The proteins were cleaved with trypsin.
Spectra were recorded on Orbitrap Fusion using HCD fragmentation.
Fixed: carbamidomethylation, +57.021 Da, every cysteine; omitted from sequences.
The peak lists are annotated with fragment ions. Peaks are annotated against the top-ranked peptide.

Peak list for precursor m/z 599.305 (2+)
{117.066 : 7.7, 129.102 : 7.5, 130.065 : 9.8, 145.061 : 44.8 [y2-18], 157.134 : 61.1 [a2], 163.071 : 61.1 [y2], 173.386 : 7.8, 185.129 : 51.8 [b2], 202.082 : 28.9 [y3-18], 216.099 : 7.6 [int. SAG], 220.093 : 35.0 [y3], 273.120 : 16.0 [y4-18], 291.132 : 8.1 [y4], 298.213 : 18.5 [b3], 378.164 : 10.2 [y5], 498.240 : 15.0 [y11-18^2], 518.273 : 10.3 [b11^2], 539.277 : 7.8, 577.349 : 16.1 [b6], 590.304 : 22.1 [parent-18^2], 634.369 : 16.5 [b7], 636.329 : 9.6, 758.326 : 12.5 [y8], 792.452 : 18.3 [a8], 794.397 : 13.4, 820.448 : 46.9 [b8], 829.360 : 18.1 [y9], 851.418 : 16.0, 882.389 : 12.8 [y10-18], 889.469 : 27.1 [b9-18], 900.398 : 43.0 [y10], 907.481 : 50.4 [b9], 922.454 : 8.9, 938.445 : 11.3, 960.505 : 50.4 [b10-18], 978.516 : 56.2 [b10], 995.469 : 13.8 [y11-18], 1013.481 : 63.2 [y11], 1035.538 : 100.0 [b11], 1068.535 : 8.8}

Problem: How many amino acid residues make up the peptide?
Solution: Residues: 13.

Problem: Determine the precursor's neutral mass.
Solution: In daltons, 1196.595, from (m/z − 1.00728) × 2.

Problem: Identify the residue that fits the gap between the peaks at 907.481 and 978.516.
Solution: The spacing of 71.035 matches alanine (A), whose residue mass is 71.037.

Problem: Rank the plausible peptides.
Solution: ALLAAHGWSAGSG
Certainty: 0.99

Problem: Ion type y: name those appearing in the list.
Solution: y2, y3, y4, y5, y8, y9, y10 and y11.

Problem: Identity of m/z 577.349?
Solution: Identity of m/z 577.349: b6 - the first 6 residues (ALLAAH), charge 1+.

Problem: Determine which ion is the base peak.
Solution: m/z 1035.538 corresponds to b11, i.e. the first 11 residues (ALLAAHGWSAG), charge 1+.